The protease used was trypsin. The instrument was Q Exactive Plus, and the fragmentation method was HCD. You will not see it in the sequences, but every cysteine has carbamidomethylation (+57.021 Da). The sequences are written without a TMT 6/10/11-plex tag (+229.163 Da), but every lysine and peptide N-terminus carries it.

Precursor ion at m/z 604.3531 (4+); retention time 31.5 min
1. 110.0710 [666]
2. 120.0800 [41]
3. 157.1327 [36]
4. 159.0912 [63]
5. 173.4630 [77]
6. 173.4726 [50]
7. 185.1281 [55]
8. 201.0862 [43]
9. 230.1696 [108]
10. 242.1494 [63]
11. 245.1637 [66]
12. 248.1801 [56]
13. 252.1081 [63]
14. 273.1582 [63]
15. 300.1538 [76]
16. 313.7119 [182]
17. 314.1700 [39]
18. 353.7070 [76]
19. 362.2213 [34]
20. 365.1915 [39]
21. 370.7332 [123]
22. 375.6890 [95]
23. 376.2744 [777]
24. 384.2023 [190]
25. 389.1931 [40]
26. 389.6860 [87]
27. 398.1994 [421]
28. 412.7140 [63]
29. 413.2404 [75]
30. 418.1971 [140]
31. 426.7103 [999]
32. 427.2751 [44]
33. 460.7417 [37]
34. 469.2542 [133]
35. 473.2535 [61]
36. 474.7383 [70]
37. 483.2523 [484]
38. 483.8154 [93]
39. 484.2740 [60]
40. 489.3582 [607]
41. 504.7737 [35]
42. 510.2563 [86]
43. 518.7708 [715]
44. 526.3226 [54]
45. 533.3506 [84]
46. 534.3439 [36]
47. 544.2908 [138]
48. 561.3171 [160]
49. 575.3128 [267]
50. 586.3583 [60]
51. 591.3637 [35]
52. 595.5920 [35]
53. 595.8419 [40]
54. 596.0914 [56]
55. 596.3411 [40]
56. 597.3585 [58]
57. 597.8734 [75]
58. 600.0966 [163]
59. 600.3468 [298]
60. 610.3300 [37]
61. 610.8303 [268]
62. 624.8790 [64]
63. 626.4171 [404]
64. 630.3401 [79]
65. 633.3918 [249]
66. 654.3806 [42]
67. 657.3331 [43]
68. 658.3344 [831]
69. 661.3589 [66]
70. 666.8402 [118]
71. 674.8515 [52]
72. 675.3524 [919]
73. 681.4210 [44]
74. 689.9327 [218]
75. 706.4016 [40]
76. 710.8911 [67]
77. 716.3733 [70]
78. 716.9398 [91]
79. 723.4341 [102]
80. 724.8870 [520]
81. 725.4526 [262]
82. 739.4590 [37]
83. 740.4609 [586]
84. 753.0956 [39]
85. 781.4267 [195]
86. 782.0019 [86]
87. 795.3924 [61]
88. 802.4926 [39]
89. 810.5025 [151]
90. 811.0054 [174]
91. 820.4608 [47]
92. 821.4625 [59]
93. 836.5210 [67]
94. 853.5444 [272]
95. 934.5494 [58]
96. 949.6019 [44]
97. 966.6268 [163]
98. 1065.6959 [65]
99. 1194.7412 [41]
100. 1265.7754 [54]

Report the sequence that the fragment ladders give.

For precursor m/z 604.3531 and charge 4+: neutral mass 2413.383 Da.

y ions read from the C-terminal end; the starting point is water plus a proton (19.018):
y1 376.2744: +357.2566 = K(+229.16)
y2 489.3582: +113.0838 = L/I
y3 626.4171: +137.0589 = H
y4 740.4609: +114.0438 = N
y5 853.5444: +113.0835 = L/I
y6 966.6268: +113.0824 = L/I
y7 1065.6959: +99.0691 = V
y8 1194.7412: +129.0453 = E
y9 1265.7754: +71.0342 = A
Delta mass, final y ion to intact peptide (MH+): 1148.62 = unidentified residues

b-ion series, N-terminus onward, starting at 1.007 (a proton):
b2 473.2535: +472.2462 = a gap (could be D + Q, or E + N, or G + W, after taking off the terminal +229.16, in either order)
b3 544.2908: +71.0373 = A
b4 658.3344: +114.0436 = N
b5 795.3924: +137.0580 = H

The complement of y 1265.7754 lies 354.23 from b 795.3924: unidentified residues

From these steps alone: <472.2462>ANH<354.23>AEVLLNHLK. L stands for leucine or isoleucine, which have the same mass.

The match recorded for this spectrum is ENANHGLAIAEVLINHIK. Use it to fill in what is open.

[+229.1629]-EN weighs 472.248, for the gap of 472.2462.
GLAI weighs 354.227, for the gap of 354.23.
Peptide mass: 2413.385 Da (calculated).

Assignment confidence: very strong
Fragment matches:
m/z 110.07: H immonium
m/z 157.13: int LA-CO
m/z 185.13: int LA
m/z 201.09: int AE
m/z 230.17: intact tag
m/z 242.15: int GLA
m/z 252.11: int NH
m/z 300.15: int AEV
m/z 313.71: y3²⁺
m/z 314.17: int IAE
m/z 362.22: y4-NH3²⁺
m/z 365.19: int INH
m/z 370.73: y4²⁺
m/z 376.27: y1
m/z 389.19: b5-H2O²⁺
m/z 389.69: b5-NH3²⁺
m/z 398.20: b5²⁺
m/z 413.24: int IAEV
m/z 418.20: b6-NH3²⁺
m/z 426.71: b6²⁺
m/z 427.28: y5²⁺
m/z 473.25: b2
m/z 474.74: b7-NH3²⁺
m/z 483.25: b7²⁺
m/z 483.82: y6²⁺
m/z 489.36: y2
m/z 510.26: b8-NH3²⁺
m/z 518.77: b8²⁺
m/z 533.35: y7²⁺
m/z 544.29: b3
m/z 575.31: b9²⁺
m/z 586.36: y14³⁺
m/z 597.87: y8²⁺
m/z 600.10: precursor-NH3⁴⁺
m/z 600.35: precursor-NH3⁴⁺ 13C
m/z 610.83: b10²⁺
m/z 624.88: y9-NH3²⁺
m/z 626.42: y3
m/z 630.34: a4
m/z 633.39: y9²⁺
m/z 658.33: b4
m/z 666.84: b11-NH3²⁺
m/z 675.35: b11²⁺
m/z 681.42: y10-NH3²⁺
m/z 689.93: y10²⁺
m/z 716.37: b12-NH3²⁺
m/z 716.94: y11-NH3²⁺
m/z 723.43: y4-NH3
m/z 724.89: b12²⁺
m/z 725.45: y11²⁺
m/z 740.46: y4
m/z 781.43: b13²⁺
m/z 795.39: b5
m/z 810.50: y13²⁺
m/z 811.01: y13²⁺ 13C
m/z 836.52: y5-NH3
m/z 853.54: y5
m/z 949.60: y6-NH3
m/z 966.63: y6
m/z 1065.70: y7
m/z 1194.74: y8
m/z 1265.78: y9